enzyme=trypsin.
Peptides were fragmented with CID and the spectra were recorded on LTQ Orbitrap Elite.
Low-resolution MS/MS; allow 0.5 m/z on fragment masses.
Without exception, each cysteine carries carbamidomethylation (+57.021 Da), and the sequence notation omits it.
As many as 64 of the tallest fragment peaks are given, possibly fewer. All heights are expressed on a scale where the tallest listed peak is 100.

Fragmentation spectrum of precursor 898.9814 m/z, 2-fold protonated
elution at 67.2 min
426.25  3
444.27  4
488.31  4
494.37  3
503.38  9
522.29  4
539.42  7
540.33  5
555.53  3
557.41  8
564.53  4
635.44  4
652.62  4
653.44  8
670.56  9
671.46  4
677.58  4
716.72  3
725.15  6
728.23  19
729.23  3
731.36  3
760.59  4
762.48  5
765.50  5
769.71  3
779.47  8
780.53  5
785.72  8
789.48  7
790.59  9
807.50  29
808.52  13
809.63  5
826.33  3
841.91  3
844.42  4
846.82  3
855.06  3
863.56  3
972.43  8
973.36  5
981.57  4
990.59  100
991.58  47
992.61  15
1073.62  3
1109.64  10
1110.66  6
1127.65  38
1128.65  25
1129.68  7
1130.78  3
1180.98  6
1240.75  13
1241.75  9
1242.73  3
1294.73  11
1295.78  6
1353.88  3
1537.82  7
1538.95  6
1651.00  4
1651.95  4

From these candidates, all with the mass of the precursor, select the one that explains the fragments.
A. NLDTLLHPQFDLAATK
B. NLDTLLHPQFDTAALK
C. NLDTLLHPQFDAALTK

The answer is B.

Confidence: 99%
Peak annotations: 426.25 b4-H2O, 444.27 b4, 503.38 y5, 539.42 b5-H2O, 557.41 b5, 564.53 y10^2+, 653.44 b6-NH3, 670.56 b6, 671.46 b6 iso1, 677.58 y12^2+, 728.23 y13^2+, 765.50 y7, 779.47 a7, 789.48 b7-H2O, 790.59 b7-NH3, 807.50 b7, 808.52 b7 iso1, 990.59 y9, 991.58 y9 iso1, 1109.64 y10-H2O, 1127.65 y10, 1128.65 y10 iso1, 1240.75 y11, 1241.75 y11 iso1, 1294.73 b11, 1295.78 b11 iso1, 1353.88 y12, 1537.82 b14, 1538.95 b14 iso1, 1651.00 b15, 1651.95 b15 iso1